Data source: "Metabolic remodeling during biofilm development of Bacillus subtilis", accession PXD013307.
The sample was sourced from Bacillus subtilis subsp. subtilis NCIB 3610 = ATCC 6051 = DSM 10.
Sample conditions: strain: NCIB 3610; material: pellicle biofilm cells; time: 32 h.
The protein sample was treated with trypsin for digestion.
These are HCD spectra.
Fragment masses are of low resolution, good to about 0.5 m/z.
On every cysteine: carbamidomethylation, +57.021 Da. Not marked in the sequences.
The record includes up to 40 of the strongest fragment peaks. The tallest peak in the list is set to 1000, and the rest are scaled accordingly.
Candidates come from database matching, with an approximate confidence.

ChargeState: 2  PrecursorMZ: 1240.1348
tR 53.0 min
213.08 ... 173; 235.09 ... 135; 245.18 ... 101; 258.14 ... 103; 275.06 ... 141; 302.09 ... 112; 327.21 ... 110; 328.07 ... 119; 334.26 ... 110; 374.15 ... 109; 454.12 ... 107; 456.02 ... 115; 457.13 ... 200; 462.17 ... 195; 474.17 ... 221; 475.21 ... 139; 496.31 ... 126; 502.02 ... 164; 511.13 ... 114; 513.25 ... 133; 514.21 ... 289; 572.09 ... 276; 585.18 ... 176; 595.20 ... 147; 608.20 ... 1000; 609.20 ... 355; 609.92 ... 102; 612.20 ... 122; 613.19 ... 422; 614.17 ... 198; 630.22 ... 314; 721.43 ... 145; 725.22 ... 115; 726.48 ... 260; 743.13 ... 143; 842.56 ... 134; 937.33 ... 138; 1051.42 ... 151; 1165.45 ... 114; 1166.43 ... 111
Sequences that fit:
- QTDEGVIVETEIDLSELPHVQK [almost certain, 99%]
Monoisotopic mass: 2478.2490 Da; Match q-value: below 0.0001; Species: Bacillus subtilis
Interpreted peaks: 213.08 (b2-NH3), 258.14 (y2-NH3), 275.06 (y2), 327.21 (b3-H2O), 328.07 (b3-NH3), 374.15 (y3), 456.02 (b4-H2O), 457.13 (b4-NH3), 474.17 (b4), 511.13 (y4), 513.25 (b5-H2O), 514.21 (b5-NH3), 608.20 (y5), 609.20 (y5 isotope), 612.20 (b6-H2O), 613.19 (b6-NH3), 614.17 (b6-NH3 isotope), 630.22 (b6), 721.43 (y6), 725.22 (b7-H2O), 743.13 (b7), 842.56 (b8), 937.33 (y8), 1165.45 (y10)